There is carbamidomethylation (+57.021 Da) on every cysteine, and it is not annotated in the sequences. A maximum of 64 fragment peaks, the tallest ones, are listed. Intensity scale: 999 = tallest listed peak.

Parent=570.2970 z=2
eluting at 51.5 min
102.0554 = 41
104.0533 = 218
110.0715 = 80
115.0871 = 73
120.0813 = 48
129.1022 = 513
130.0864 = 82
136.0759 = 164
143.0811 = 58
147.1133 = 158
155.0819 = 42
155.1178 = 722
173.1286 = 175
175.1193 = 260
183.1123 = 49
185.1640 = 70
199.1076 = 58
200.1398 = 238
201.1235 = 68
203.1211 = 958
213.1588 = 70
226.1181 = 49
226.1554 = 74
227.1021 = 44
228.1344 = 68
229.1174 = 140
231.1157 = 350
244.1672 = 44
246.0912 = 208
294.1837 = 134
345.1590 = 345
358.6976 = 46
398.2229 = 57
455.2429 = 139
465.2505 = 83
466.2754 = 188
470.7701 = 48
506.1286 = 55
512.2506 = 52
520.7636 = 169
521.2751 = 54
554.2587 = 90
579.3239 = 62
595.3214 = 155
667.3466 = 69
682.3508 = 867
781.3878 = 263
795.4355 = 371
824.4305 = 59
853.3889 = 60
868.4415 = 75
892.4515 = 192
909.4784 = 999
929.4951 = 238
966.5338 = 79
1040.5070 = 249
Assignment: VMNLSEYRK [0.99]
Mass error: -0.9 ppm | Share of listed intensity explained: 66% | Bonds covered: 7 of 8 | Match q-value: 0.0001
Peak identities:
147.1133  y1+
466.2754  y3+
595.3214  y4+
682.3508  y5+
795.4355  y6+
398.2229  y6++
909.4784  y7+
455.2429  y7++
520.7636  y8++
231.1157  b2+
345.1590  b3+
129.1022  y1-H2O+
130.0864  y1-NH3+
892.4515  y7-NH3+
512.2506  y8-NH3++
203.1211  a2+
173.1286  internal LS-CO
183.1123  internal LS-H2O
200.1398  internal NL-CO
201.1235  internal LS
228.1344  internal NL
246.0912  internal MN
102.0554  E immonium
104.0533  M immonium
136.0759  Y immonium

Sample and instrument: Enzyme used for proteolysis: trypsin. Data were collected on Q Exactive.